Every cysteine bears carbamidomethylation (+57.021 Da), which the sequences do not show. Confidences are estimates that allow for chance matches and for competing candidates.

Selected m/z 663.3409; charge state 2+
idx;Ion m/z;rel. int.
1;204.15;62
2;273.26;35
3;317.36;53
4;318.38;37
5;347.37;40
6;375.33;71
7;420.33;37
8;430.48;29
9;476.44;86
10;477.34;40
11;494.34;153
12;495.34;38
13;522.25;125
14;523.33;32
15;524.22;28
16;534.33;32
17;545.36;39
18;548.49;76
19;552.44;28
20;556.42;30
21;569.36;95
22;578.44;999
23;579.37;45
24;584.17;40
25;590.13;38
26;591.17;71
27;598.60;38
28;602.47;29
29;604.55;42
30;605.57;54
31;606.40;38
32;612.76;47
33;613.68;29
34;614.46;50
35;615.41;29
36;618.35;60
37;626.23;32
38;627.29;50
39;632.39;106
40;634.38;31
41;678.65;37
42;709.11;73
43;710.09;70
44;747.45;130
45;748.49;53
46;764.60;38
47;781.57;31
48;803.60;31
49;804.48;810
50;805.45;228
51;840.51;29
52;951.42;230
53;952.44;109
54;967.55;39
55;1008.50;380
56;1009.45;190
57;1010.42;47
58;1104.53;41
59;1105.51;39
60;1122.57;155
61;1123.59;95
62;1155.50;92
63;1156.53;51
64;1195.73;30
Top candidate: GIFGFGDSDIIGK (0.99)
Modifications: none | Molecular formula: C61H92N14O19 | Precursor mass error: +0.7 ppm | Cleavages seen: 9 of 12 | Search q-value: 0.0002 | From protein: Tryptophan--tRNA ligase, cytoplasmic (TrpRS, Q0KI98) | Residues: 226-238 | Organism: Drosophila melanogaster
Identified fragments: 204.15 [y2], 317.36 [y3], 545.36 [y5], 632.39 [y6], 747.45 [y7], 804.48 [y8], 951.42 [y9], 476.44 [y9 2+], 1008.50 [y10], 1155.50 [y11], 578.44 [y11 2+], 375.33 [b4], 522.25 [b5], 1122.57 [b11], 614.46 [y6-H2O], 569.36 [y11-H2O 2+], 1104.53 [b11-H2O], 494.34 [a5], 523.33 [b5 isotope], 748.49 [y7 isotope], 805.45 [y8 isotope], 952.44 [y9 isotope], 1123.59 [b11 isotope], 1156.53 [y11 isotope]

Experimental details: The sample was sourced from Drosophila melanogaster. Experimental condition: material: whole larvae; genotype: act-Gal4, Gal80ts > UAS-Ihog-RFP; treatment: RFP-Trap pull-down of Ihog-RFP; time: 18 h transgene expression; extract: RFP-Trap immunoprecipitate. Proteolysis: trypsin. Acquired on LTQ Orbitrap Velos with CID. Fragment masses are of low resolution, good to about 0.5 m/z.